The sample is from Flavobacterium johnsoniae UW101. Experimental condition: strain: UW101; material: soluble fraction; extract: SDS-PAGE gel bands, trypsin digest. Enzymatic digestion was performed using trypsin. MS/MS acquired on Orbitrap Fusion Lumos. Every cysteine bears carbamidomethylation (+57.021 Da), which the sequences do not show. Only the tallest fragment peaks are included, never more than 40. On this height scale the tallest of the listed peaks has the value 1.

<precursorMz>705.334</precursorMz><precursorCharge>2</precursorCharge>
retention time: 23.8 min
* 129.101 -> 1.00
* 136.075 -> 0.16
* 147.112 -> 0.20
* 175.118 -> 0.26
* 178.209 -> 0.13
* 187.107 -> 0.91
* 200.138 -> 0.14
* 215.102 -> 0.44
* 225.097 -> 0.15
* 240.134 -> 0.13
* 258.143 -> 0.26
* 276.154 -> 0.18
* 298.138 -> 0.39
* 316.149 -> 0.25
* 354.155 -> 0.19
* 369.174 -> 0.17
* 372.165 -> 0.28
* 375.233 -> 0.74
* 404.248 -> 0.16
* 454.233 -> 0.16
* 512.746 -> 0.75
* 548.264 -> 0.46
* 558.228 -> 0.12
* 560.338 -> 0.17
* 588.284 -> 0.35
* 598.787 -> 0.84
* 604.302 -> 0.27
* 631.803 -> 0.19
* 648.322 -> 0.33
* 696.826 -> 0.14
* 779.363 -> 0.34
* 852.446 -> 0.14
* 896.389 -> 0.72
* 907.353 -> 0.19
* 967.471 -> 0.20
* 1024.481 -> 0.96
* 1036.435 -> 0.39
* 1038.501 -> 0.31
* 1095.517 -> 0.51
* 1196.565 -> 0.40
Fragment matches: 147.112 y1 +K, 276.154 y2 +E, 404.248 y3 +K, 560.338 y5 +GV, 852.446 y7 +YE, 967.471 y8 +D, 1038.501 y9 +A, 588.284 y10^2+ +H, 631.803 y11^2+ +S, 372.165 b3 +FSH, 558.228 b5 +AD, 907.353 b8 +YEG, 129.101 y1-H2O, 258.143 y2-H2O, 354.155 b3-H2O, 696.826 prec-NH3^2+, 136.075 imm. Y
Possible peptides:
1) FSHADYEGVKEK (firm, 99%)
PTMs: none
Elemental formula: C63H92N16O21
Intensity explained: 30%
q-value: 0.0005
Source protein: Pyruvate kinase (Fjoh_1141, A5FKV1)
Residues: 38-49
Precursor neutral mass: 1408.653 Da
Order not shown by the fragments: Y6-E7